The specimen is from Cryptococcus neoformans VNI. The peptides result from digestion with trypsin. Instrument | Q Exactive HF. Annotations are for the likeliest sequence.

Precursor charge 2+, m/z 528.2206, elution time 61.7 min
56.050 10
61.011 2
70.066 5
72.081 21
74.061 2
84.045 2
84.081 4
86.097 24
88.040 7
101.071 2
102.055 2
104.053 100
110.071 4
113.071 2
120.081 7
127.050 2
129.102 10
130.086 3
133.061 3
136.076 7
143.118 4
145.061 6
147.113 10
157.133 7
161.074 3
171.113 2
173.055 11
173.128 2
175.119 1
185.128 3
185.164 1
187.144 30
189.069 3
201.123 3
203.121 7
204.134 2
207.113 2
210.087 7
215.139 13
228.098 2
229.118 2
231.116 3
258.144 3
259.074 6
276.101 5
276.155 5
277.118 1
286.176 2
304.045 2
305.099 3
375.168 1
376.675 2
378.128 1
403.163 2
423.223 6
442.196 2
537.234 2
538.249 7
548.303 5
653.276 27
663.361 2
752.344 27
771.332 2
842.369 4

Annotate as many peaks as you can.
{"147.113": "y1+", "276.155": "y2+", "423.223": "y3+", "538.249": "y4+", "653.276": "y5+", "752.344": "y6+", "376.675": "y6++", "442.196": "y7++", "173.055": "b2+", "403.163": "b4+", "129.102": "y1-H2O+", "130.086": "y1-NH3+", "258.144": "y2-H2O+", "88.040": "a1+", "145.061": "a2+", "276.101": "a3+", "375.168": "a4+", "161.074": "internal GM-CO", "189.069": "internal GM", "203.121": "internal MV-CO", "231.116": "internal MV", "277.118": "internal FE", "378.128": "internal DDF", "72.081": "immonium V", "84.045": "immonium E-H2O", "84.081": "immonium K-NH3", "102.055": "immonium E", "104.053": "immonium M", "120.081": "immonium F"}

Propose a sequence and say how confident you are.
DGMVDDFEK
Confidence in the match: very strong, 99%
Also possible: -
Likely interfering peptide: TLASFSMDGK, charge 2, m/z 528.75; its peaks: y2+ 204.134, b2+ 215.139, b3+ 286.176, y5+ 537.234, y7+ 771.332, y8+ 842.369